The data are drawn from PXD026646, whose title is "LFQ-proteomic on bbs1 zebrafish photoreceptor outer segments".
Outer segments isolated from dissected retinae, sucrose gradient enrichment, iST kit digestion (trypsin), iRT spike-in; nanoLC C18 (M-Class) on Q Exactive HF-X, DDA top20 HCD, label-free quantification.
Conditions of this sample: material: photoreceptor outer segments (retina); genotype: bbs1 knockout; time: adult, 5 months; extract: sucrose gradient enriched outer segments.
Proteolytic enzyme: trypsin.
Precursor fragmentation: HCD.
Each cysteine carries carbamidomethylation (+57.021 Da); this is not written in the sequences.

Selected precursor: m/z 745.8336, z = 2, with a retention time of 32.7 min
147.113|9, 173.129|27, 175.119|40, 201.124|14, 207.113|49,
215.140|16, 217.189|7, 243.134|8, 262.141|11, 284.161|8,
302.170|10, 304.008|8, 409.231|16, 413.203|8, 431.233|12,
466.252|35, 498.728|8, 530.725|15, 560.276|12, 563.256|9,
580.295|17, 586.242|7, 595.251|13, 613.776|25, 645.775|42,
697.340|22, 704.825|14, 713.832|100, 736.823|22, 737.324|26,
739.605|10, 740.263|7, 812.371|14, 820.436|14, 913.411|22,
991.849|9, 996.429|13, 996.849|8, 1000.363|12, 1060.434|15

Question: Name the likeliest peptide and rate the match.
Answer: SLTEM(+15.99)TDHEQQR
How sure: high

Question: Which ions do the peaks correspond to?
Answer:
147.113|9 [unknown], 173.129|27 [a(2)], 175.119|40 [y(1)], 201.124|14 [b(2)], 207.113|49 [unknown],
215.140|16 [int(LT)], 217.189|7 [unknown], 243.134|8 [unknown], 262.141|11 [unknown], 284.161|8 [b(3)-H2O],
302.170|10 [b(3)], 304.008|8 [unknown], 409.231|16 [unknown], 413.203|8 [b(4)-H2O], 431.233|12 [y(3)],
466.252|35 [unknown], 498.728|8 [unknown], 530.725|15 [b(9)++], 560.276|12 [y(4)], 563.256|9 [unknown],
580.295|17 [unknown], 586.242|7 [b(10)-NH3++], 595.251|13 [y(9)++], 613.776|25 [y(10)-CH4SO++], 645.775|42 [y(10)++],
697.340|22 [y(5)], 704.825|14 [unknown], 713.832|100 [precursor-CH4SO++], 736.823|22 [precursor-H2O++], 737.324|26 [precursor-NH3++],
739.605|10 [unknown], 740.263|7 [unknown], 812.371|14 [y(6)], 820.436|14 [unknown], 913.411|22 [y(7)],
991.849|9 [unknown], 996.429|13 [b(9)-CH4SO], 996.849|8 [unknown], 1000.363|12 [unknown], 1060.434|15 [b(9)]